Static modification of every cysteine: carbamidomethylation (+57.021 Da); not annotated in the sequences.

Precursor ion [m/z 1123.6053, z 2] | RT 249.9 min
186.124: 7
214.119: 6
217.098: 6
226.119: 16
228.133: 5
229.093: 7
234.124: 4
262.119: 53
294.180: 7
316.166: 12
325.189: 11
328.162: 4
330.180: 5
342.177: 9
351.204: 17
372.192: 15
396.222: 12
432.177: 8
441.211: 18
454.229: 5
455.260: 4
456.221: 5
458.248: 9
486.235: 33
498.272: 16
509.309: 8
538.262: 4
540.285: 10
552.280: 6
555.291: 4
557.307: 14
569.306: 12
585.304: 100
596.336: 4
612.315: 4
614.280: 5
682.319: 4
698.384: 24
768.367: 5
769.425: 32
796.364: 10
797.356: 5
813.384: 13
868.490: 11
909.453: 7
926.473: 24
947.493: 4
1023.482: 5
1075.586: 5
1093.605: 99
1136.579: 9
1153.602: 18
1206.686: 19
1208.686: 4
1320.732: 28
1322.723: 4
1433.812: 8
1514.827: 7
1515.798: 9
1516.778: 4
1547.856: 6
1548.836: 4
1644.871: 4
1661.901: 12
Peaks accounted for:
y2 +FK	294.180
y3 +G	351.204
y4 +F	498.272
y6 +LS	698.384
y7 +A	769.425
y8 +V	868.490
y10 +PQ	1093.605
y11 +L	1206.686
y12 +N	1320.732
y13 +L	1433.812
y14 +N	1547.856
b3 +(pyro)-QIF	372.192
b4 +N	486.235
b5 +V	585.304
b7 +NN	813.384
b8 +L	926.473
b10 +NL	1153.602
b15	1661.901
y10-H2O	1075.586
b6-NH3	682.319
b7-NH3	796.364
b8-NH3	909.453
b9-NH3	1023.482
b10-NH3	1136.579
b15-NH3	1644.871
a5	557.307
NV-CO internal	186.124
NV internal	214.119
PQ internal	226.119
NL internal	228.133
NN internal	229.093
FN-CO internal	234.124
FN internal	262.119
NLP internal	325.189
NVN internal	328.162
NNL internal	342.177
PQVA internal	396.222
NLNL internal	455.260
NNLN internal	456.221
PQVAL internal	509.309
Interpretation: (pyro)-QIFNVNNLNLPQVALSFGFK
Estimated confidence: near certain
Mods: cyclisation to pyroglutamate on the N-terminus; Formula: C106H160N26O28; Monoisotopic mass: 2245.1895 Da; Matched intensity: 81%; Protein match: ATP-dependent RNA helicase DDX18 (DDX18, Q9NVP1); Location: 597-616; Species: Homo sapiens; Measured neutral mass: 2245.196 Da

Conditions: Source species: Homo sapiens. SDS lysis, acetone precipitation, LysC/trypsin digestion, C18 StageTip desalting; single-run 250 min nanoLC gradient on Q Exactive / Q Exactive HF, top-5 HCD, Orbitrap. Sample conditions: material: cell line; strain: HEYA8. Protein digestion was performed with trypsin. The technique used to fragment the peptides was HCD.